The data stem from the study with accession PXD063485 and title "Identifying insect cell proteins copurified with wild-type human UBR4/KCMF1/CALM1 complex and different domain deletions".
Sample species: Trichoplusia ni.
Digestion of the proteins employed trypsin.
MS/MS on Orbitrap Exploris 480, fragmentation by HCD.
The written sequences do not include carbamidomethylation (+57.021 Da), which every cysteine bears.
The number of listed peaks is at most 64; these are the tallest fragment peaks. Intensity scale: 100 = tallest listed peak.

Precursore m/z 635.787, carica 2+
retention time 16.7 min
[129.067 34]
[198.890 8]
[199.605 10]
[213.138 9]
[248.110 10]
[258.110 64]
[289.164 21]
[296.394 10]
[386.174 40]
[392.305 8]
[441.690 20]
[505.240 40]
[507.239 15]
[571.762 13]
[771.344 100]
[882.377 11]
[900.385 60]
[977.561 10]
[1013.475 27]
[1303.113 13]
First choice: GAELEHESEGGR (near certain, 99%)
Molecular formula: C50H79N17O22 | Explained intensity: 85% | Bond coverage: 6 of 11 | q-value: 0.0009 | From protein: Ankyrin repeat domain-containing protein 17 isoform X1 (LOC113496677, A0A7E5VUF2) | Position in protein: 582-593 | Measured neutral mass: 1269.559 Da | Specificity: one end was not made by the enzyme
Annotation: y3 289.164, y5 505.240, y7 771.344, y7++ 386.174, y8 900.385, y9 1013.475, y9++ 507.239, y10++ 571.762, b2 129.067, b3 258.110, y8-H2O 882.377, y8-H2O++ 441.690